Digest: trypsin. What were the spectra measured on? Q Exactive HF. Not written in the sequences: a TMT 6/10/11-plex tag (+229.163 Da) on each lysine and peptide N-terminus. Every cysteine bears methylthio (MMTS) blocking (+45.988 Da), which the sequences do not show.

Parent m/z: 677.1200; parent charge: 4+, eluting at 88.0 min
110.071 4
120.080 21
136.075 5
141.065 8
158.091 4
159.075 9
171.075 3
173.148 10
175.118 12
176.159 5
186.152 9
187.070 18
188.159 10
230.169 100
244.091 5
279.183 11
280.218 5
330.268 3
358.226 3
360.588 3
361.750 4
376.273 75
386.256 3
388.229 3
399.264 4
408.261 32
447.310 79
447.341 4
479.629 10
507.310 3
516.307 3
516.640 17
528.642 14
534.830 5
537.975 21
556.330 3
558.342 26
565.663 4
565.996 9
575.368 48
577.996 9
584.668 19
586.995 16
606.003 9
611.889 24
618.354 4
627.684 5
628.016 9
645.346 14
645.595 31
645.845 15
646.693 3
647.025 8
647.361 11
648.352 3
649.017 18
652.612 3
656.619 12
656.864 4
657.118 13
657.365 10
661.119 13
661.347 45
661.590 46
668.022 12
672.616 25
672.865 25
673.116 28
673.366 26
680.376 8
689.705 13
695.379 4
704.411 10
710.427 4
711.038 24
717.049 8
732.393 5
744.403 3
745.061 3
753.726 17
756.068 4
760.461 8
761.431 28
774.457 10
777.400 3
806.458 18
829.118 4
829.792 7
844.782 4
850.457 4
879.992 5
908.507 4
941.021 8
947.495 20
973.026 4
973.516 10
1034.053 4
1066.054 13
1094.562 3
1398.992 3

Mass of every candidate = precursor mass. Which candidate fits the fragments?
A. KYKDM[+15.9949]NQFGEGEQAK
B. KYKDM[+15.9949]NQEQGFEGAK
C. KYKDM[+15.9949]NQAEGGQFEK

Choice A, KYKDM[+15.9949]NQFGEGEQAK. The number of matched b and y ions is 22 for A, 9 for B and 7 for C.

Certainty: 99%
Matched peaks: y1 at 376.273 | y2 at 447.310 | y3 at 575.368 | y4 at 704.411 | y5 at 761.431 | y7 at 947.495 | y8 at 1094.562 | b4²⁺ at 611.889 | b4³⁺ at 408.261 | b7²⁺ at 806.458 | b7³⁺ at 537.975 | b8²⁺ at 879.992 | b8³⁺ at 586.995 | b9²⁺ at 908.507 | b9³⁺ at 606.003 | b10²⁺ at 973.026 | b10³⁺ at 649.017 | b11³⁺ at 668.022 | b12²⁺ at 1066.054 | b12³⁺ at 711.038 | b13³⁺ at 753.726 | b14³⁺ at 777.400 | y3-NH3 at 558.342 | y5-NH3 at 744.403 | precursor-CH4SO⁴⁺ at 661.119 | precursor-H2O⁴⁺ at 672.616 | precursor-NH3⁴⁺ at 672.865 | int(GE-CO) at 159.075 | int(GE) at 187.070 | int(GEG) at 244.091 | imm F at 120.080 | imm Y at 136.075 | intact tag at 230.169 | precursor-NH3⁴⁺ M+1 at 673.116 | precursor-NH3⁴⁺ M+2 at 673.366